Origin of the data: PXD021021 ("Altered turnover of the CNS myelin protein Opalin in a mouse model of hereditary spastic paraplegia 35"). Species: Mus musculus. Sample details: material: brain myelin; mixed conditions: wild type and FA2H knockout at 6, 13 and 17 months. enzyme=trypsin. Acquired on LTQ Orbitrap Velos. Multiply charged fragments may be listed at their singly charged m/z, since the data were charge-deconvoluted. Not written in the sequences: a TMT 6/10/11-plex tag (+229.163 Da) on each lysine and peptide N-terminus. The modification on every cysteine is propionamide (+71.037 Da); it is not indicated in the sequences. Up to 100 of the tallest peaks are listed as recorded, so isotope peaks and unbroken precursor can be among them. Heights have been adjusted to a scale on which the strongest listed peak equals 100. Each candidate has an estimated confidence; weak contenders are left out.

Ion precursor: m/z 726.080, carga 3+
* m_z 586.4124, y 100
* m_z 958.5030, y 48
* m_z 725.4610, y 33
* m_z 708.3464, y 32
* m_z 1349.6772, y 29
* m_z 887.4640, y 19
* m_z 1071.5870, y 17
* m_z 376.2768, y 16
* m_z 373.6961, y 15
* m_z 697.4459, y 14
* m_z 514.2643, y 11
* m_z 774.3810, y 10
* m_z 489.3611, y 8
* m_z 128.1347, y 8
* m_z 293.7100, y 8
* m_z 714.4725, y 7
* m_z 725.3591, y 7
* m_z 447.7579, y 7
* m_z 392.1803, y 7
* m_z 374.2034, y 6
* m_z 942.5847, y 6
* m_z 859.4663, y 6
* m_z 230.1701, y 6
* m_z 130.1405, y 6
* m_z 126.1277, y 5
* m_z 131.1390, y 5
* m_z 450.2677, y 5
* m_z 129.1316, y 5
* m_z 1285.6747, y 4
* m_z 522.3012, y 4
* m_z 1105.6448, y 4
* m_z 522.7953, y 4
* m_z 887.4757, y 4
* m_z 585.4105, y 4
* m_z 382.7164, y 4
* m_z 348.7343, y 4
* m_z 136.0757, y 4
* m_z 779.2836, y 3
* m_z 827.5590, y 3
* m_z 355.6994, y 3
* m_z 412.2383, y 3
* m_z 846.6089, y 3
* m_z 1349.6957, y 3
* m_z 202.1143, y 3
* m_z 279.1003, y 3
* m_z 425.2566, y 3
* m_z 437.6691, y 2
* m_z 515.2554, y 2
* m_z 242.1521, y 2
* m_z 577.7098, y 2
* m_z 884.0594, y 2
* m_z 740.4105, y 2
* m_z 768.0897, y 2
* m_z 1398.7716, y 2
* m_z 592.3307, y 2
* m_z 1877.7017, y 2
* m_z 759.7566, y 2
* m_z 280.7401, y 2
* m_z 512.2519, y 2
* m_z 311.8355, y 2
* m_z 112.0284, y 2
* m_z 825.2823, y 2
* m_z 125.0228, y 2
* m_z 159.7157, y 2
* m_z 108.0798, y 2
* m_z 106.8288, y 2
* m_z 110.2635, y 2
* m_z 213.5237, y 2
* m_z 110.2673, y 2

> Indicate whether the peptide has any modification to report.
Yes. What should be reported: oxidation on M1.

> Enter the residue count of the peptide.
14 amino acid residues.

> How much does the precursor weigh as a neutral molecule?
Mass (neutral) 2175.218 Da, computed as (m/z − 1.00728) × 3.

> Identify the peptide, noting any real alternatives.
M[Oxidation]HPYLAIYDLQPLK
Certainty: 0.99

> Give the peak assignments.
reporter ion 126.1277, reporter ion 128.1347, reporter ion 129.1316, reporter ion 130.1405, reporter ion 131.1390, Y immonium 136.0757, tag ion 230.1701, internal LQ 242.1521, internal YD 279.1003, y3^2 293.7100, y1 376.2768, internal IYD 392.1803, b2-CH4SO 450.2677, y2 489.3611, b2 514.2643, y3 586.4124, y4-NH3 697.4459, y4 714.4725, b4 774.3810, y5 827.5590, a5 859.4663, b5 887.4640, y6 942.5847, b6 958.5030, b7 1071.5870, y7 1105.6448, b9-CH4SO 1285.6747, b9 1349.6772, b10-CH4SO 1398.7716

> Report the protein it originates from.
Phospholipase D2 (Pld2, P97813), residues 40 to 53.

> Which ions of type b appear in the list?
b2, b4, b5, b6, b7 and b9.

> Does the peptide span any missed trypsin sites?
Missed sites: 0.